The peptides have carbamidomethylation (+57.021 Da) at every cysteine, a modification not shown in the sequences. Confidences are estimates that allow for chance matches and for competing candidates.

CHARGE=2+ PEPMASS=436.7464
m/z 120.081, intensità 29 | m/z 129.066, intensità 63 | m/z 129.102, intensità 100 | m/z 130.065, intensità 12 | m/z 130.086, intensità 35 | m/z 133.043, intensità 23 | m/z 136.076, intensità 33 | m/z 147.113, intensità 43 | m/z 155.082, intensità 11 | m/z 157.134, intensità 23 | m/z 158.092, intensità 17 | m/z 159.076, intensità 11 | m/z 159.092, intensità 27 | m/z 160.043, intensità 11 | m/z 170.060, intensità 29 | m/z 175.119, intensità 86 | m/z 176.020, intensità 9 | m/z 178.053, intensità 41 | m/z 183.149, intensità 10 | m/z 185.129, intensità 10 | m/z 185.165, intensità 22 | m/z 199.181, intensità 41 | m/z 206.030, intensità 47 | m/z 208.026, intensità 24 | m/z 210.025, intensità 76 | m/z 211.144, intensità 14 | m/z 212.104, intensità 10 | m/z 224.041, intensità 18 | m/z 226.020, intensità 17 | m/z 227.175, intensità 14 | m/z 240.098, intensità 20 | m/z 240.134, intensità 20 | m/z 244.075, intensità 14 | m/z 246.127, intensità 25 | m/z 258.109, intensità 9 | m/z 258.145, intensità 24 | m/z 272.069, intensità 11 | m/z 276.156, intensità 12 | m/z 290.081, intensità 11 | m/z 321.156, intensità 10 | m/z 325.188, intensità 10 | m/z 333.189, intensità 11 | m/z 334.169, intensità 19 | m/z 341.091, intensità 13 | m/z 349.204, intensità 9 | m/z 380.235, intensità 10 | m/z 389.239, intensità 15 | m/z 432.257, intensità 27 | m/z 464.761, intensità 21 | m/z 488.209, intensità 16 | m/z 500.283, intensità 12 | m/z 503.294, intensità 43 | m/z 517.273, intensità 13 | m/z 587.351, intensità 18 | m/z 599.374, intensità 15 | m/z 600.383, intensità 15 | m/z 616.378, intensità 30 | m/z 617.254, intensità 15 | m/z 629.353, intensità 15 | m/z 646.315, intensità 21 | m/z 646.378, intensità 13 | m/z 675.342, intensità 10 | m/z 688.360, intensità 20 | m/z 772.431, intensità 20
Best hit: unknown
Measured neutral mass: 871.478 Da

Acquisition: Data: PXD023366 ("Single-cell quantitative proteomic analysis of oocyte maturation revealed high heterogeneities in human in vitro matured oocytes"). The biological source of the sample is Homo sapiens. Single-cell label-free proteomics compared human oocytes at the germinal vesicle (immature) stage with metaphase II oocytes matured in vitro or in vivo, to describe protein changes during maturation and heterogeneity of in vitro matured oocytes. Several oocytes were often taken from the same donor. Conditions of this sample: material: oocyte (single cell); time: germinal vesicle stage; treatment: none (immature). Protein cleavage by trypsin. Precursors were fragmented using HCD; instrument: Q Exactive HF.